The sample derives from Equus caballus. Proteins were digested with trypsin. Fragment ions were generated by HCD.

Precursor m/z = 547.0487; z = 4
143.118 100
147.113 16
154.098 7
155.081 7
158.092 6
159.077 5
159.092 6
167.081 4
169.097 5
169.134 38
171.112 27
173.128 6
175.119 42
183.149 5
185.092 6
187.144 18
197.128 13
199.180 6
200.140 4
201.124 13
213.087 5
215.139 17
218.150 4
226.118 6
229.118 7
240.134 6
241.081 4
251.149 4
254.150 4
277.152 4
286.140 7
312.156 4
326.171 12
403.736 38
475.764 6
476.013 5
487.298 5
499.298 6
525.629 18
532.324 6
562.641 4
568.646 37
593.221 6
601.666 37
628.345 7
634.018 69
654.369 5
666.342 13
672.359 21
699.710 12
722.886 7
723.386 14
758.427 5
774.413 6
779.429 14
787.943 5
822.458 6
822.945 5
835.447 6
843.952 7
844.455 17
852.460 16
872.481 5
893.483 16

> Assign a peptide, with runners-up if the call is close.
GLDPVEILQEREYRLQAR 99%

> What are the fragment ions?
a2: 143.118
y1-NH3: 158.092
internal PV-CO: 169.134
b2: 171.112
y1: 175.119
internal DP-CO: 185.092
internal PV: 197.128
internal LD-CO: 201.124
internal DP: 213.087
y5³⁺: 215.139
internal LD: 229.118
b3: 286.140
internal DPV: 312.156
internal LDP: 326.171
y6²⁺: 403.736
y15⁴⁺: 475.764
y15⁴⁺+i: 476.013
y4: 487.298
y12³⁺: 525.629
y13³⁺: 568.646
y14³⁺: 601.666
y15³⁺: 634.018
y10-NH3²⁺: 666.342
y16³⁺: 672.359
y11-NH3²⁺: 722.886
y12-NH3²⁺: 779.429
y12²⁺: 787.943
y13-NH3²⁺: 843.952
y13²⁺: 852.460
y14-NH3²⁺: 893.483